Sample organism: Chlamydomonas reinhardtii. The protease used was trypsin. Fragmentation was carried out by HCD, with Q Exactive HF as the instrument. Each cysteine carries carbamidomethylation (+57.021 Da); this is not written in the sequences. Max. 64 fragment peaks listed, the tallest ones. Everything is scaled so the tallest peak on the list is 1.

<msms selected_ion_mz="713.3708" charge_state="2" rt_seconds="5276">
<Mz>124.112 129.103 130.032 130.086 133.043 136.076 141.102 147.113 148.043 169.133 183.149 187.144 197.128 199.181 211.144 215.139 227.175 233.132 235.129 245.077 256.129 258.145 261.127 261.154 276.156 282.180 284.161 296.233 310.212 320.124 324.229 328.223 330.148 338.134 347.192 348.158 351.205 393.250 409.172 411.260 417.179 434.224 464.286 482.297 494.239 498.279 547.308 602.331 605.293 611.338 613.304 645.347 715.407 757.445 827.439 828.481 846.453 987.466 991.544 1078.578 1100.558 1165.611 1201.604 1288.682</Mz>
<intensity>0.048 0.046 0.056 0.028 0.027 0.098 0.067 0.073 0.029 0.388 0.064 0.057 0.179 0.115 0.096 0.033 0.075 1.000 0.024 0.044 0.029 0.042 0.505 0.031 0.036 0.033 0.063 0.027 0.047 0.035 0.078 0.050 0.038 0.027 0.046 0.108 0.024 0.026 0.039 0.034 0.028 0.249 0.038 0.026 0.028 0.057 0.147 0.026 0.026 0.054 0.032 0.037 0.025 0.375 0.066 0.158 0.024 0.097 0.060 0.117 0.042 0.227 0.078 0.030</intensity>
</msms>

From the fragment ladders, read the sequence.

The neutral mass calculated from the precursor m/z 713.3708 and charge 2+ is 1424.727 Da.

Here is the y series, read from the C-terminus and starting from water plus a proton (19.018):
y1 147.113: +128.095 = K
y2 276.156: +129.043 = E
y3 347.192: +71.036 = A
y4 434.224: +87.032 = S
y5 547.308: +113.084 = L/I
y7 757.445: +210.137 = maybe L/I + P; order not shown
y8 828.481: +71.036 = A
y9 991.544: +163.063 = Y
y10 1078.578: +87.034 = S
y11 1165.611: +87.033 = S
From the last y ion to the whole peptide (MH+): 260.12 = maybe L/I + M(+15.99), or P + Y; order not shown

b-ion ladder, read starting at the N-terminus, from a single proton (1.007):
b2 261.127: +260.120 = maybe L/I + M(+15.99), or P + Y; order not shown
b3 348.158: +87.031 = S

From these steps alone: <260.120>SSYA<210.137>LSAEK. I and L are not distinguished.

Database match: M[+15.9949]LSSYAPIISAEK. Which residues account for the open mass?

M[+15.9949]L accounts for the 260.120 gap (calc. 260.119).
PI accounts for the 210.137 gap (calc. 210.137).
Whole peptide: calculated 1424.722 Da, measured 1424.727.

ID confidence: 0.99
Peak labels:
y1 147.113
y2 276.156
y3 347.192
y4 434.224
y5 547.308
y7 757.445
y8 828.481
y9 991.544
y10 1078.578
y11 1165.611
b2 261.127
b3 348.158
y1-H2O 129.103
y1-NH3 130.086
y2-H2O 258.145
b2-CH4SO 197.128
b3-CH4SO 284.161
b3-H2O 330.148
b4-H2O 417.179
b6-CH4SO 605.293
a2 233.132
int. PI-CO 183.149
int. II-CO 199.181
int. PI 211.144
int. II 227.175
int. API 282.180
int. SSY-H2O 320.124
int. PII 324.229
int. SSY 338.134
int. SSYA 409.172
int. PIIS 411.260
int. PIISA 482.297
int. PIISAE 611.338
imm. Y 136.076